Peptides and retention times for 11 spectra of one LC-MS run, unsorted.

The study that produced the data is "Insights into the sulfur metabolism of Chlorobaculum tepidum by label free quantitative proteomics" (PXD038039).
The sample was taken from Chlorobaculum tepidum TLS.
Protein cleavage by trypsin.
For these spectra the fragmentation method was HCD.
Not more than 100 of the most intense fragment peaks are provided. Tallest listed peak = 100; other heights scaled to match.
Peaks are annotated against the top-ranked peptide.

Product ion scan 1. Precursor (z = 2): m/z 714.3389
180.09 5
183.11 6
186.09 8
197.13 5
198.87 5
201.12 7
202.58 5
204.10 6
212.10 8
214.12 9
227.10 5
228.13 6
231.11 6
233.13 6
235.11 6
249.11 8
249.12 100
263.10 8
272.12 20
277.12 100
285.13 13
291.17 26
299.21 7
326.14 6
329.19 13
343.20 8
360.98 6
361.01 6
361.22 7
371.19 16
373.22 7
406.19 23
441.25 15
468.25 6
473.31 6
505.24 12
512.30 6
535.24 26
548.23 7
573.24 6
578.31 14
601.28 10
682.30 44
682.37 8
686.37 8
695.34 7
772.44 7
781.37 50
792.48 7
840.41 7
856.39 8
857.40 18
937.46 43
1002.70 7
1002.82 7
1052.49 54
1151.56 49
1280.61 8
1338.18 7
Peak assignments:
m/z 291.17: y_3
m/z 406.19: y_4
m/z 535.24: y_5
m/z 682.30: y_6
m/z 781.37: y_7
m/z 937.46: y_9
m/z 1052.49: y_10
m/z 1151.56: y_11
m/z 1280.61: y_12
m/z 277.12: b_2
m/z 548.23: b_5
m/z 249.12: a_2
m/z 272.12: int. VDG
m/z 371.19: int. VDGV
Assignment: FEVDGVVFEDGSK [near certain, 99%]
Retention time: 120.1 min

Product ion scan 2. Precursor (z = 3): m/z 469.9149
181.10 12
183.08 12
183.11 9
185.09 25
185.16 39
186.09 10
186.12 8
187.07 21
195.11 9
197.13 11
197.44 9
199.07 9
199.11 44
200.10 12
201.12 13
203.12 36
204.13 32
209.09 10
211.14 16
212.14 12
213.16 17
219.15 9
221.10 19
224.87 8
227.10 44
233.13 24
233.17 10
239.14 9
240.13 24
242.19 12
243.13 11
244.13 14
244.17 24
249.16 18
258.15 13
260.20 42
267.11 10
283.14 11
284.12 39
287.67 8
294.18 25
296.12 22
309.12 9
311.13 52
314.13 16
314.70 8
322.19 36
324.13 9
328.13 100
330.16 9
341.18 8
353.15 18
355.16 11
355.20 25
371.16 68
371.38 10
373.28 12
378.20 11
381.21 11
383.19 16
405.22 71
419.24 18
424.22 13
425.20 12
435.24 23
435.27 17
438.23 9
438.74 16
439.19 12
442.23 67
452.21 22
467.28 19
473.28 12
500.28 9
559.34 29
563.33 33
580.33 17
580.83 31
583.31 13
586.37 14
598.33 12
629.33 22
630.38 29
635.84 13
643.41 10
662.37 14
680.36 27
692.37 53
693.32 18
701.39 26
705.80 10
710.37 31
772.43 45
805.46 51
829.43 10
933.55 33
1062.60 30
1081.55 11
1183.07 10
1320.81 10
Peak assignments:
m/z 322.19: y_2
m/z 435.27: y_3
m/z 563.33: y_4
m/z 692.37: y_5
m/z 805.46: y_6
m/z 933.55: y_7
m/z 467.28: y_7²⁺
m/z 1062.60: y_8
m/z 580.33: y_9²⁺
m/z 185.09: b_2-CH4SO
m/z 328.13: b_3-H2O
m/z 221.10: a_2
Assignment: M[+15.9949]TPEKIEQIFR [near certain, 99%]
Retention time: 101.8 min

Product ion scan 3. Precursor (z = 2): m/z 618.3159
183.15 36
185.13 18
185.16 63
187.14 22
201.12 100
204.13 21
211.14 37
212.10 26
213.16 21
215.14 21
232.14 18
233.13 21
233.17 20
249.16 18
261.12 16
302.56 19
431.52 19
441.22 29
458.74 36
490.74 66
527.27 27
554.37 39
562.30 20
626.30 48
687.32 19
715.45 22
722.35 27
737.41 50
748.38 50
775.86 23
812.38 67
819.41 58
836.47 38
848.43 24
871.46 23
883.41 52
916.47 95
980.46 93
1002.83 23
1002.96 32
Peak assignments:
m/z 441.22: y_3
m/z 626.30: y_5
m/z 812.38: y_6
m/z 883.41: y_7
m/z 980.46: y_8
m/z 490.74: y_8²⁺
m/z 562.30: y_5-CH4SO
m/z 748.38: y_6-CH4SO
m/z 819.41: y_7-CH4SO
m/z 916.47: y_8-CH4SO
m/z 458.74: y_8-CH4SO²⁺
m/z 687.32: int. PAWANF
Assignment: AALPAWANFM[+15.9949]K [near certain, 99%]
Retention time: 128.1 min

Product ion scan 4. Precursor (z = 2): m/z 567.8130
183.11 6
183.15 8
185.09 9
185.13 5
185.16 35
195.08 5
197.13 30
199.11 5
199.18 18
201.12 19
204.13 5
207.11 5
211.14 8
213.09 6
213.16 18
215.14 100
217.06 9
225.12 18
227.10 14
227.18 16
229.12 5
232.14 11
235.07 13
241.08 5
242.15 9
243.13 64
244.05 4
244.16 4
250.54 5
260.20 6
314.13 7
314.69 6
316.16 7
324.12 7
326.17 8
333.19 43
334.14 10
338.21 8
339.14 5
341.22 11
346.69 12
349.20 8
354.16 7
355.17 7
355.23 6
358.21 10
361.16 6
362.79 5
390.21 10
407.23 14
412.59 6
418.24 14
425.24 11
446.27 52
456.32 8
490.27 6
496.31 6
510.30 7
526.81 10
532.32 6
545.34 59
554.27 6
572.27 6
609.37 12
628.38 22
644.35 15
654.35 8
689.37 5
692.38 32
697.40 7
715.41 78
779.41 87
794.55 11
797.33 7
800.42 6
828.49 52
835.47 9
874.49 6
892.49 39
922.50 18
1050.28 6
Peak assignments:
m/z 232.14: y_2
m/z 333.19: y_3
m/z 446.27: y_4
m/z 545.34: y_5
m/z 692.38: y_6
m/z 346.69: y_6²⁺
m/z 779.41: y_7
m/z 390.21: y_7²⁺
m/z 892.49: y_8
m/z 243.13: b_2
m/z 316.16: y_3-NH3
m/z 628.38: y_6-CH4SO
m/z 314.69: y_6-CH4SO²⁺
m/z 715.41: y_7-CH4SO
m/z 358.21: y_7-CH4SO²⁺
m/z 828.49: y_8-CH4SO
m/z 874.49: y_8-H2O
m/z 225.12: b_2-H2O
m/z 338.21: b_3-H2O
m/z 425.24: b_4-H2O
m/z 572.27: b_5-H2O
m/z 215.14: a_2
m/z 183.11: int. LS-H2O
m/z 185.16: int. VI-CO
m/z 199.18: int. LL-CO
m/z 201.12: int. LS
m/z 213.16: int. VI
m/z 217.06: int. SM[+15.9949]-H2O
m/z 227.18: int. LL
m/z 235.07: int. SM[+15.9949]
m/z 334.14: int. SM[+15.9949]V
Assignment: ELLSM[+15.9949]VITGR [near certain, 99%]
Retention time: 115.4 min

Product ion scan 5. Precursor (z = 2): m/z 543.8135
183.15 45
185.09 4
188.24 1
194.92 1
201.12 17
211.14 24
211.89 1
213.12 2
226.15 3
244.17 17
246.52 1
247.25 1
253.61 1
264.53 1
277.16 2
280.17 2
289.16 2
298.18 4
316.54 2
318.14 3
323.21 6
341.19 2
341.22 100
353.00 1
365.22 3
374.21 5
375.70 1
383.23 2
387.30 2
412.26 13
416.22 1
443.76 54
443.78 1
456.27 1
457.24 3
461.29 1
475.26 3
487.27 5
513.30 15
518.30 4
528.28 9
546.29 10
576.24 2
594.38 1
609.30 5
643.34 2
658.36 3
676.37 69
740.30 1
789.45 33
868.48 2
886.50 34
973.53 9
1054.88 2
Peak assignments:
m/z 244.17: y_2
m/z 341.22: y_3
m/z 412.26: y_4
m/z 513.30: y_5
m/z 676.37: y_6
m/z 789.45: y_7
m/z 886.50: y_8
m/z 443.76: y_8²⁺
m/z 973.53: y_9
m/z 487.27: y_9²⁺
m/z 201.12: b_2
m/z 298.18: b_3
m/z 226.15: y_2-H2O
m/z 323.21: y_3-H2O
m/z 658.36: y_6-H2O
m/z 280.17: b_3-H2O
m/z 183.15: int. PL-CO
m/z 185.09: int. SP
m/z 211.14: int. PL
m/z 277.16: int. LY
m/z 374.21: int. PLY
m/z 475.26: int. PLYT
m/z 546.29: int. PLYTA
m/z 643.34: int. PLYTAP
Assignment: ISPLYTAPPK [near certain, 99%]
Retention time: 81.5 min

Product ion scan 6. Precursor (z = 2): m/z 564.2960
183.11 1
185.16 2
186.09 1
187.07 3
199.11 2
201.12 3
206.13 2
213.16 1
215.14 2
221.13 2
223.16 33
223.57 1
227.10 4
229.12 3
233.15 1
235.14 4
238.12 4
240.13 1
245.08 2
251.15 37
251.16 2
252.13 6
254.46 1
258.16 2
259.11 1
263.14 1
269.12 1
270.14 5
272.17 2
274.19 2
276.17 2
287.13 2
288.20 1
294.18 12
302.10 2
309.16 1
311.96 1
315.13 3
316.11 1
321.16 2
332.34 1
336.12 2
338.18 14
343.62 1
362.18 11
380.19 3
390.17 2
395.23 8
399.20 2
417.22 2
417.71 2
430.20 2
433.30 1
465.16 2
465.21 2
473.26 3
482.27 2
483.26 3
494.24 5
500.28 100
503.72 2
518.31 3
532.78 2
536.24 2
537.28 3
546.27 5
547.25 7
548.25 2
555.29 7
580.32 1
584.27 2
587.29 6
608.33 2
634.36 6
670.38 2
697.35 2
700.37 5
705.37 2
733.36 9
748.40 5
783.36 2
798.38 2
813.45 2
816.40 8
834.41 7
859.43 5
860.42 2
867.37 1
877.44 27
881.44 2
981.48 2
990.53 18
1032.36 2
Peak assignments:
m/z 294.18: y_2
m/z 395.23: y_3
m/z 634.36: y_6
m/z 748.40: y_7
m/z 877.44: y_8
m/z 990.53: y_9
m/z 251.15: b_2
m/z 380.19: b_3
m/z 494.24: b_4
m/z 733.36: b_7
m/z 834.41: b_8
m/z 417.71: b_8²⁺
m/z 981.48: b_9
m/z 276.17: y_2-H2O
m/z 859.43: y_8-H2O
m/z 860.42: y_8-NH3
m/z 362.18: b_3-H2O
m/z 548.25: b_5-NH3
m/z 816.40: b_8-H2O
m/z 223.16: a_2
m/z 705.37: a_7
m/z 555.29: precursor-H2O²⁺
m/z 186.09: int. NA
m/z 240.13: int. APA
m/z 252.13: int. PAT-H2O
m/z 270.14: int. PAT
m/z 315.13: int. ENA
m/z 417.22: int. PATF
Assignment: HLENAPATFK [near certain, 99%]
Retention time: 63.5 min

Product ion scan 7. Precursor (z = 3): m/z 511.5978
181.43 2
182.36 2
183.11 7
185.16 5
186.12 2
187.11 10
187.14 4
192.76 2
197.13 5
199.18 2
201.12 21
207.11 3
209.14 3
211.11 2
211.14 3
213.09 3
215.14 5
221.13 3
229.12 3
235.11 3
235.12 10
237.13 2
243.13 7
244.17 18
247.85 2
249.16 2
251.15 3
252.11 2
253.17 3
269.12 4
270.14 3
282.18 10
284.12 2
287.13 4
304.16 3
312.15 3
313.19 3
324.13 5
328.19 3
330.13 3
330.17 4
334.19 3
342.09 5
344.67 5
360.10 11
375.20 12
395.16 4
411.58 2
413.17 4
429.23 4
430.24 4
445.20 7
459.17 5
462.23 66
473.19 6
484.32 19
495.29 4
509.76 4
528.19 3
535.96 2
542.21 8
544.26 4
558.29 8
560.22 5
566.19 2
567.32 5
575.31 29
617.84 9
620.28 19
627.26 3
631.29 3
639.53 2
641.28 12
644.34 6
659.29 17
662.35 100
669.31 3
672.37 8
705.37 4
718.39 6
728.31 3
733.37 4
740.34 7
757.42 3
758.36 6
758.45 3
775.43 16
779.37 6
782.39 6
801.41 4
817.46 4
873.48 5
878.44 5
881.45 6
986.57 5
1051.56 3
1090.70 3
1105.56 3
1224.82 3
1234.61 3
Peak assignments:
m/z 304.16: y_2
m/z 375.20: y_3
m/z 462.23: y_4
m/z 575.31: y_5
m/z 662.35: y_6
m/z 775.43: y_7
m/z 187.11: b_2
m/z 429.23: b_4
m/z 544.26: b_5
m/z 659.29: b_6
m/z 758.36: b_7
m/z 287.13: y_2-NH3
m/z 445.20: y_4-NH3
m/z 558.29: y_5-NH3
m/z 644.34: y_6-H2O
m/z 757.42: y_7-H2O
m/z 282.18: b_3-H2O
m/z 641.28: b_6-H2O
m/z 740.34: b_7-H2O
m/z 631.29: a_6
m/z 183.11: int. SI-H2O
m/z 201.12: int. SI
m/z 215.14: int. IE-CO
m/z 243.13: int. IE
m/z 312.15: int. SIE-H2O
m/z 328.19: int. DVI
m/z 330.13: int. DDV
m/z 330.17: int. SIE
m/z 342.09: int. EDD-H2O
m/z 360.10: int. EDD
m/z 459.17: int. EDDV
m/z 473.19: int. IEDD
Assignment: VSIEDDVISISAER [near certain, 99%]
Retention time: 123.7 min

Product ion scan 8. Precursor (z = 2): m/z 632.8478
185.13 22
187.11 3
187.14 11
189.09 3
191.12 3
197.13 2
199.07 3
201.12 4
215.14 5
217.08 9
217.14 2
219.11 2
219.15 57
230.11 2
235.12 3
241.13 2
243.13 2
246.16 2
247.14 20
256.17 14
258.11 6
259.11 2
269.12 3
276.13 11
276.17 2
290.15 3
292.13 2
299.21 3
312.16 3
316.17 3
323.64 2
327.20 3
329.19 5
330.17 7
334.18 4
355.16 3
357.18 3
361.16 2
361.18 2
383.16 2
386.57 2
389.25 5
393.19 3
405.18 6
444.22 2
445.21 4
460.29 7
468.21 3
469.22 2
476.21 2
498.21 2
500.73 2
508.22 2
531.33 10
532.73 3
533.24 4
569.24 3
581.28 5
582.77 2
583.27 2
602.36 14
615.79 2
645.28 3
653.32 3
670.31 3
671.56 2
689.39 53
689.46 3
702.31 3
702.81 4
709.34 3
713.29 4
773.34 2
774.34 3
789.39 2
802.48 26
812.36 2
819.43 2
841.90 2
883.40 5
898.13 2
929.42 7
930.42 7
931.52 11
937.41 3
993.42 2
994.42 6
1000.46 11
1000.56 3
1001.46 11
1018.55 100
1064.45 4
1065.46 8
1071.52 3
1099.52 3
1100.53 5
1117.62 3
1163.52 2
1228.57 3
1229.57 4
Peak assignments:
m/z 276.17: y_2
m/z 389.25: y_3
m/z 460.29: y_4
m/z 531.33: y_5
m/z 602.36: y_6
m/z 689.39: y_7
m/z 802.48: y_8
m/z 931.52: y_9
m/z 1018.55: y_10
m/z 1117.62: y_11
m/z 247.14: b_2
m/z 334.18: b_3
m/z 316.17: b_3-H2O
m/z 445.21: b_4-H2O
m/z 219.15: a_2
m/z 187.11: int. VS
m/z 187.14: int. IT-CO
m/z 189.09: int. SE-CO
m/z 197.13: int. IT-H2O
m/z 199.07: int. SE-H2O
m/z 201.12: int. LS
m/z 215.14: int. IT
m/z 217.08: int. SE
m/z 230.11: int. SAA
m/z 243.13: int. EL
m/z 312.16: int. SEL-H2O
m/z 330.17: int. SEL
Assignment: FVSELSAAAITR [near certain, 99%]
Probable co-eluting peptide: ALAAFQEVAGYQHDM[+15.9949]AR/3 at m/z 631.97, with b_2 185.13, y_2 246.16, b_3 256.17, b_4 327.20, y_3 393.19, y_4 508.22, y_5 645.28, y_6 773.34, y_8 993.42, y_9 1064.45, y_10 1163.52
Retention time: 106.9 min

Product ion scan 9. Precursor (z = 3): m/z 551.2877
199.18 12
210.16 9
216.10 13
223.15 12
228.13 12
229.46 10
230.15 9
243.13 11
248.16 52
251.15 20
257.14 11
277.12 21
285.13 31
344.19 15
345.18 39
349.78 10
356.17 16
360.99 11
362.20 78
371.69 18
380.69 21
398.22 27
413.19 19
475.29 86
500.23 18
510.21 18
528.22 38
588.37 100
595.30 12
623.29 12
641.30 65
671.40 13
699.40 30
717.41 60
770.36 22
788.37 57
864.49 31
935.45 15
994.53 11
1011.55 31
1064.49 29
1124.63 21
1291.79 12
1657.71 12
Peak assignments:
m/z 248.16: y_2
m/z 362.20: y_3
m/z 475.29: y_4
m/z 588.37: y_5
m/z 717.41: y_6
m/z 864.49: y_7
m/z 1011.55: y_8
m/z 1124.63: y_9
m/z 528.22: b_5
m/z 641.30: b_6
m/z 788.37: b_7
m/z 935.45: b_8
m/z 1064.49: b_9
m/z 230.15: y_2-H2O
m/z 344.19: y_3-H2O
m/z 345.18: y_3-NH3
m/z 699.40: y_6-H2O
m/z 994.53: y_8-NH3
m/z 510.21: b_5-H2O
m/z 623.29: b_6-H2O
m/z 770.36: b_7-H2O
m/z 216.10: a_3
m/z 500.23: a_5
m/z 223.15: int. HL-CO
m/z 228.13: int. LN
m/z 243.13: int. EL
m/z 251.15: int. HL
m/z 257.14: int. FH-CO
m/z 277.12: int. FE
m/z 285.13: int. FH
m/z 356.17: int. AFH
m/z 398.22: int. FHL
m/z 413.19: int. GAFH
Assignment: DGAFHLFFELLNTK [near certain, 99%]
Retention time: 191.4 min

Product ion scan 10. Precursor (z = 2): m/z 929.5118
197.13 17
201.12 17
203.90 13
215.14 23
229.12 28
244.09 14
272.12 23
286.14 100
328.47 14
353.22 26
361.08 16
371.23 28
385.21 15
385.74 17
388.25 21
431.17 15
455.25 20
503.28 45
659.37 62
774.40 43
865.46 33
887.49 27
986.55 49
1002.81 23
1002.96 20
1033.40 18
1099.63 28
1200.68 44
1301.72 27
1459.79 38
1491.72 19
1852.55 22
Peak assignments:
m/z 388.25: y_3
m/z 503.28: y_4
m/z 659.37: y_6
m/z 774.40: y_7
m/z 887.49: y_8
m/z 986.55: y_9
m/z 1099.63: y_10
m/z 1200.68: y_11
m/z 1301.72: y_12
m/z 1459.79: y_14
m/z 229.12: b_2
m/z 286.14: b_3
m/z 371.23: y_3-NH3
m/z 201.12: a_2
m/z 197.13: int. TL-H2O
m/z 215.14: int. TL
m/z 244.09: int. DQ
m/z 272.12: int. DGV
m/z 385.21: int. VIDG
Assignment: IDGIGTTTLVIDGVDQLK [near certain, 99%]
Retention time: 156.4 min

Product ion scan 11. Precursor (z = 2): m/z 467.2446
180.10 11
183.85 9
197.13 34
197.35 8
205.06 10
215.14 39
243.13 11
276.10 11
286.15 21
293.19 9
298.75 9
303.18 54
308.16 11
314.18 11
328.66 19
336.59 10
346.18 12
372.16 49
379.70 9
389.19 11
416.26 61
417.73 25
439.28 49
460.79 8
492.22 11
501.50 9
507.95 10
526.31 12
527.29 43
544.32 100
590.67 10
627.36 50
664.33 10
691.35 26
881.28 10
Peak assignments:
m/z 303.18: y_2
m/z 416.26: y_3
m/z 544.32: y_4
m/z 691.35: y_5
m/z 346.18: y_5²⁺
m/z 243.13: b_2
m/z 286.15: y_2-NH3
m/z 526.31: y_4-H2O
m/z 527.29: y_4-NH3
m/z 627.36: y_5-CH4SO
m/z 314.18: y_5-CH4SO²⁺
m/z 372.16: b_3-H2O
m/z 215.14: a_2
m/z 276.10: int. M[+15.9949]Q
m/z 389.19: int. LM[+15.9949]Q
Assignment: ELM[+15.9949]QLQR [near certain, 99%]
Retention time: 47.0 min